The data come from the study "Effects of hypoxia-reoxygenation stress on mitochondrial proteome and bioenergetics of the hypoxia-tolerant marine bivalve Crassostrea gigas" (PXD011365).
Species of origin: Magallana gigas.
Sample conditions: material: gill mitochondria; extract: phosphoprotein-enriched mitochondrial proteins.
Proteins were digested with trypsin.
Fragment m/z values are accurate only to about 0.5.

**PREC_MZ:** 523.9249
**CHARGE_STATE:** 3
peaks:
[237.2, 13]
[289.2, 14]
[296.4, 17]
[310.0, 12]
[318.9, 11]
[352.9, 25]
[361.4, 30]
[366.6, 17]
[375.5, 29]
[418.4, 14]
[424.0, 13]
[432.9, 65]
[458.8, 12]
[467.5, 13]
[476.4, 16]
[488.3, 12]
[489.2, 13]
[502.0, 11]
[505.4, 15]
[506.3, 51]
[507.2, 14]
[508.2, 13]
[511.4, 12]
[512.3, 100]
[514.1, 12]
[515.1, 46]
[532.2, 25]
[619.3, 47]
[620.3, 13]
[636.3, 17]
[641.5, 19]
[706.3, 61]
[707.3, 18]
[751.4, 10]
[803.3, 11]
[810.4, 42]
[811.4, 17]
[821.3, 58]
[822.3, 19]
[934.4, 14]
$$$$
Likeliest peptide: HKEIQIDSSNENR (near certain)
Monoisotopic mass: 1568.7543 Da; Explained intensity: 46%; Precursor neutral mass: 1568.753 Da; Order not shown by the fragments: H1-Q5, N10-E11, N12-R13
Peak labels:
y2 289.2
b5++ 318.9
b6++ 375.5
b7++ 432.9
y8-H2O++ 458.8
b8++ 476.4
y4 532.2
y5 619.3
y5 isotope 620.3
b5 636.3
b11++ 641.5
y6 706.3
y6 isotope 707.3
y7-H2O 803.3
y7 821.3
y7 isotope 822.3
y8 934.4